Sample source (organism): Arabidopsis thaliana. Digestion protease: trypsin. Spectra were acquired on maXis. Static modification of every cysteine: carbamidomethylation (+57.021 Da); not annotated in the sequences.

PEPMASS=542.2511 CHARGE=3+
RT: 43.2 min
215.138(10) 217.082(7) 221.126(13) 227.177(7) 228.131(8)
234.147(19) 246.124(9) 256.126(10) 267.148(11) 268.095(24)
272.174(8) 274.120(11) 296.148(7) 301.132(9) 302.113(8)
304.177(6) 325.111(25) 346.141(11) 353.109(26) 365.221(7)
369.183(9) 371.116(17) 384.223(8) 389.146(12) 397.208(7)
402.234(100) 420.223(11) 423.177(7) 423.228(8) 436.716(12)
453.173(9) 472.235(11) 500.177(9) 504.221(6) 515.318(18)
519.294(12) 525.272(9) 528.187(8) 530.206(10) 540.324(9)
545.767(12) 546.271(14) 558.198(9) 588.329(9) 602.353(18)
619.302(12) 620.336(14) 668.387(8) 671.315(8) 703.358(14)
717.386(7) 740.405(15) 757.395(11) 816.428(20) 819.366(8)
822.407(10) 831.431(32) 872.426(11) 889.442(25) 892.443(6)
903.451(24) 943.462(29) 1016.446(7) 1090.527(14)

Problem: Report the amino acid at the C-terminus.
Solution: K, lysine.

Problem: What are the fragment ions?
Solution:
420.223: y3
519.294: y4
620.336: y5
757.395: y6
872.426: y7
436.716: y7²⁺
943.462: y8
472.235: y8²⁺
1090.527: y9
545.767: y9²⁺
619.302: y10²⁺
371.116: b4-NH3
546.271: y9²⁺+i

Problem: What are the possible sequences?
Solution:
  GNDTFFADHTVSWK, almost certain, 99%

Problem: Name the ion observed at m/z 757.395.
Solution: Peak m/z 757.395 -> y6: the last 6 residues (HTVSWK), charge 1+.

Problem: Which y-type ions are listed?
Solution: y3, y4, y5, y6, y7, y8, y9 and y10.